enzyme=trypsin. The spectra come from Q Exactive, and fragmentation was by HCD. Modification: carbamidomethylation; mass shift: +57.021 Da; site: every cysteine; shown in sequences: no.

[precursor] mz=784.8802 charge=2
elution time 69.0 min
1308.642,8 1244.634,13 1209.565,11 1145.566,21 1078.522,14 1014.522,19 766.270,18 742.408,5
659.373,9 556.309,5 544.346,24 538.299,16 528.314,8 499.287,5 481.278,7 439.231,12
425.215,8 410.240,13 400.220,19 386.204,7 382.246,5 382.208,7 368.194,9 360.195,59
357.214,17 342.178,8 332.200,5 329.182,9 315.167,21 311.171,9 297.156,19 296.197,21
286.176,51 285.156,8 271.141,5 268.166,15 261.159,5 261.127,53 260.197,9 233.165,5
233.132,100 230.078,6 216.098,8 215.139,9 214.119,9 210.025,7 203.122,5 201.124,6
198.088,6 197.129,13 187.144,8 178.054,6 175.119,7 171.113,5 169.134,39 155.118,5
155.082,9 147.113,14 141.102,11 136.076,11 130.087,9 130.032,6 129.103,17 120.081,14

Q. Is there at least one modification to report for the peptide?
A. Reportable modification: yes; oxidation on M1 and oxidation on M8.

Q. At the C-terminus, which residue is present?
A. K (lysine).

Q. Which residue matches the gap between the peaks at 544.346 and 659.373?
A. A residue mass of 115.027, that of aspartate (D), matches the observed gap of 115.027.

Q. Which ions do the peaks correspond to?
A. 147.113: y1 | 260.197: y2 | 544.346: y5 | 659.373: y6 | 1078.522: y10 | 1209.565: y11 | 1308.642: y12 | 261.127: b2 | 360.195: b3 | 129.103: y1-H2O | 130.087: y1-NH3 | 742.408: y7-CH4SO | 1014.522: y10-CH4SO | 1145.566: y11-CH4SO | 1244.634: y12-CH4SO | 197.129: b2-CH4SO | 296.197: b3-CH4SO | 233.132: a2 | 332.200: a3 | 285.156: int. GNL

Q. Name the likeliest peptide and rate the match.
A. M[Oxidation]IVMGSQM[Oxidation]DGNLLK (very high)

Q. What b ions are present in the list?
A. b2 and b3.

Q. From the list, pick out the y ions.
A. y1, y2, y5, y6, y10, y11 and y12.

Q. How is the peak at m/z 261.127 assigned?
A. The signal at m/z 261.127 corresponds to b2, namely the first 2 residues (MI), charge 1+.